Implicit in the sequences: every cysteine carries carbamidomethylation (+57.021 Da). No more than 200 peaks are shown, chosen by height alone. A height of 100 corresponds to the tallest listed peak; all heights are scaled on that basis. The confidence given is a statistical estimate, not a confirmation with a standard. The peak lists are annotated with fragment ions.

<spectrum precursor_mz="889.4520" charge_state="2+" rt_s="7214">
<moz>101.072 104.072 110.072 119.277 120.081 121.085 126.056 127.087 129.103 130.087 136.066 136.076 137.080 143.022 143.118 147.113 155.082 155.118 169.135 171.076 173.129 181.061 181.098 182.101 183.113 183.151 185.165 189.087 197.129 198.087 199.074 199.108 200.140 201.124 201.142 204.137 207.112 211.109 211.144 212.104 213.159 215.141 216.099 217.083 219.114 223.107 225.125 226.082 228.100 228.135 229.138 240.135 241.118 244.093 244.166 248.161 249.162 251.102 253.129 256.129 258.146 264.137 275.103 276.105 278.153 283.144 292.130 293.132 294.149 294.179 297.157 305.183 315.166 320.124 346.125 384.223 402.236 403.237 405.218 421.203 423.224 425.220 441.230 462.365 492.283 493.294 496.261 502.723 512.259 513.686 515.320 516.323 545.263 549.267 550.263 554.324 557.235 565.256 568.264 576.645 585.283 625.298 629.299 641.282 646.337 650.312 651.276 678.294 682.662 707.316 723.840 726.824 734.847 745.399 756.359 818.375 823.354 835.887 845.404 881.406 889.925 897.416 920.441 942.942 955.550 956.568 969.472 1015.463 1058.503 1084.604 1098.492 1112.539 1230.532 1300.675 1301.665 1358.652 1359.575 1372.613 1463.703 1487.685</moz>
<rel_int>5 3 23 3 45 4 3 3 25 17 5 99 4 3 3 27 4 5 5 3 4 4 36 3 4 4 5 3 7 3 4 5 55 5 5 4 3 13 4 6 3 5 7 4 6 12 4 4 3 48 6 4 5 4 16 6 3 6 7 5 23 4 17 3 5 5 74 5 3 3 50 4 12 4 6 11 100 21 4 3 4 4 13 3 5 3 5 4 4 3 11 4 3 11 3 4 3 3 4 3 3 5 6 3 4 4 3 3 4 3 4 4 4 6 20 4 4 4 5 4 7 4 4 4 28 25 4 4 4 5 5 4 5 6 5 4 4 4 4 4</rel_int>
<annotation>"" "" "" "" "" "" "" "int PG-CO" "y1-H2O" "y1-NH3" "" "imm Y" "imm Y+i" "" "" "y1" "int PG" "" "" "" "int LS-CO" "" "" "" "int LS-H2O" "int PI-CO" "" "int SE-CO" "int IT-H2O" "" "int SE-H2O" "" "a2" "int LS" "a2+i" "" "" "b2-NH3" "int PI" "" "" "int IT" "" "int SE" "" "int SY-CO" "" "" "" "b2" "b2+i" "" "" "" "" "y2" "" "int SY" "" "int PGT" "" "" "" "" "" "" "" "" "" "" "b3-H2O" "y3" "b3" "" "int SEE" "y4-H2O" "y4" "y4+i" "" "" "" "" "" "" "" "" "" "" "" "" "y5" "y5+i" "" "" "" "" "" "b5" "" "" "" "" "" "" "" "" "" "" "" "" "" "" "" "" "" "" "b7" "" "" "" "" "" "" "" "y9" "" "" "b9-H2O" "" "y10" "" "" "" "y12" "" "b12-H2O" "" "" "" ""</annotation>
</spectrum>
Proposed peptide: NLSYSEEPITEIPGTK
Confidence: 0.99
Mods: none
Elemental formula: C78H124N18O29
Backbone bonds with an ion: 11 of 15
Source protein: Thiopurine S-methyltransferase (TPMT, P51580)
Residues: 104-119
Stretches of unproven order: N1-L2, P8-E11

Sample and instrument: The sample material stems from Homo sapiens. Recorded for this sample: method: Q Exactive, LC-MS/MS. Precursor fragmentation: HCD.